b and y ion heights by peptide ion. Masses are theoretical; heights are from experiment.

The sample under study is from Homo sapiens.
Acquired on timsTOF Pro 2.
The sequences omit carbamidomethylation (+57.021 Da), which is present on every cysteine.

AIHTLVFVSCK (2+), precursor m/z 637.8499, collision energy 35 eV
307.1435 16 y2
322.1874 100 b3
394.1755 18 y3
423.2350 43 b4
493.2439 45 y4
635.3875 28 b6
640.3123 45 y5
739.3807 62 y6
782.4559 63 b7
852.4648 34 y7
881.5244 38 b8
953.5125 60 y8
1090.5714 29 y9
1128.5870 16 b10
1203.6554 14 y10

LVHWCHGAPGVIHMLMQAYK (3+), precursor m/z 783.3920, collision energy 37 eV
381.2133 100 y3
567.7936 66 y9++
607.7980 60 b11++
640.3123 39 y5
694.3649 84 y12++
753.3964 45 y6
758.3942 57 y14++
833.3875 10 b6
854.9318 91 b15++
1021.4958 50 y8
1115.5204 70 b10
1387.7225 8 y12